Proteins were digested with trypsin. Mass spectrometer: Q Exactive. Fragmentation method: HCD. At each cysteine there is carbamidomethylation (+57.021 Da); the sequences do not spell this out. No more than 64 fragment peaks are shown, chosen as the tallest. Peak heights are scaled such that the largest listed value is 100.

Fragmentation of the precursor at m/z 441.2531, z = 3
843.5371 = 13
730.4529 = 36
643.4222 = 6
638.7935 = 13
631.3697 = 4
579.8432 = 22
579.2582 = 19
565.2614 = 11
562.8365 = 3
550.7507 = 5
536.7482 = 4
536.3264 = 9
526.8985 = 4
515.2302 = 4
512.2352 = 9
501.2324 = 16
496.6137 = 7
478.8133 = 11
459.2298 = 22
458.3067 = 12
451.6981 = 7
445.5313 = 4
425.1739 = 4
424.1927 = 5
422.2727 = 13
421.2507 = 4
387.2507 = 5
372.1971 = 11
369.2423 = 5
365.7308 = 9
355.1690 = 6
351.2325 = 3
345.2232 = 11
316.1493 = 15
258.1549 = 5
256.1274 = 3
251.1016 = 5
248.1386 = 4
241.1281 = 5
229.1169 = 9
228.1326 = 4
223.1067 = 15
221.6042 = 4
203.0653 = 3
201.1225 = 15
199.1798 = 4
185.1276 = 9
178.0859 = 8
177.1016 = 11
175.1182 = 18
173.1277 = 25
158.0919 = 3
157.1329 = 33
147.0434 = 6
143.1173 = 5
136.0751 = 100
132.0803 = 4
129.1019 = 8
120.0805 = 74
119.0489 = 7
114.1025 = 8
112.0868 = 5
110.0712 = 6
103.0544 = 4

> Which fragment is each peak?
[(345.2232, "y3 +IRG"), (643.4222, "y6 +KLG"), (730.4529, "y7 +S"), (365.7308, "y7++"), (843.5371, "y8 +I"), (422.2727, "y8++"), (478.8133, "y9++ +L"), (536.3264, "y10++ +D"), (579.8432, "y11++ +S"), (251.1016, "b2 +YS"), (223.1067, "a2"), (316.1493, "SDL internal"), (112.0868, "R-NH3 immonium"), (136.0751, "Y immonium")]

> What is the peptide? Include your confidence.
YSDLISKLGIRG 0.98

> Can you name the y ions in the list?
y3, y6, y7, y8, y9, y10 and y11.

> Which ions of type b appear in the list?
b2.